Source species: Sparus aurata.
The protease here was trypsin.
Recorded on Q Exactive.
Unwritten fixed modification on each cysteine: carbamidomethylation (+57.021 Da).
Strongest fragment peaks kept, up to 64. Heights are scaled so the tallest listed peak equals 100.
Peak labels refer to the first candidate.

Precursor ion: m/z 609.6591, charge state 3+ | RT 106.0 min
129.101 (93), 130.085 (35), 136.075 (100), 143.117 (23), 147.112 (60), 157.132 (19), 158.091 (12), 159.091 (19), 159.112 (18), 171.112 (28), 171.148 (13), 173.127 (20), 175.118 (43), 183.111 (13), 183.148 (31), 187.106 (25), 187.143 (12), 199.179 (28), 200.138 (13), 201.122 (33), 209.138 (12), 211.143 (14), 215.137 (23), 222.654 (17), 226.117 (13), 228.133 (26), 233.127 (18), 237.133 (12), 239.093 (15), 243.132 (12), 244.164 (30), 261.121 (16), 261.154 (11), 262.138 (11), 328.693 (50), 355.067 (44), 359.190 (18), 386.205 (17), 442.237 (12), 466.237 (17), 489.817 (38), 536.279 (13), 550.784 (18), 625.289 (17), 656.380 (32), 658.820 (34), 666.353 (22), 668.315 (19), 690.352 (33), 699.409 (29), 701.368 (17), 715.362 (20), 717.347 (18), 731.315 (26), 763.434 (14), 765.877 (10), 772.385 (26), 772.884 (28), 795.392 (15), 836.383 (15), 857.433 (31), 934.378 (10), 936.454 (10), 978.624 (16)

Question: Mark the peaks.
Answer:
175.118 y1 +R
222.654 y3²⁺ +LR
656.380 y5 +PD
328.693 y5²⁺
386.205 y6²⁺ +D
550.784 y9²⁺ +TID
658.820 y11²⁺ +TD
715.362 y12²⁺ +L
772.385 y13²⁺ +N
857.433 y15²⁺ +GL
171.112 b2 +LG
158.091 y1-NH3
143.117 a2
772.884 y13²⁺+i

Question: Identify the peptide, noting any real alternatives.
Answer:
1. LGLNLTDTIDDPDLRR [99%]